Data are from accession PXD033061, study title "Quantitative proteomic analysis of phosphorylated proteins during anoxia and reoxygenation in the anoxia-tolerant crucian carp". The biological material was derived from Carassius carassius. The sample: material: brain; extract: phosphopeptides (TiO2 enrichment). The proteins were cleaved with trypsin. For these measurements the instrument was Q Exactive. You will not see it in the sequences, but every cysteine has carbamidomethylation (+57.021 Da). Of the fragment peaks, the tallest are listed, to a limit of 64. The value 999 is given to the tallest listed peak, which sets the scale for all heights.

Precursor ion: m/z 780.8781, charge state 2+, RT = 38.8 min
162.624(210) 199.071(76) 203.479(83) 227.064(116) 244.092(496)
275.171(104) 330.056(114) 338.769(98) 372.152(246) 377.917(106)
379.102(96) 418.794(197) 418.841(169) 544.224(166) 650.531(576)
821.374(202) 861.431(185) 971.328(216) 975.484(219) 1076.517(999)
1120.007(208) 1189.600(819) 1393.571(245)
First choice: DQQLTNTEDQLQK (99%)
Formula: C63H105N19O27
Calculated monoisotopic mass: 1559.7427 Da
Mass error: -0.7 ppm
Cleavages seen: 6 of 12
Explained peaks: 227.064 b2-NH3+, 244.092 b2+, 275.171 y2+, 372.152 b3+, 861.431 y7+, 975.484 y8+, 1076.517 y9+, 1189.600 y10+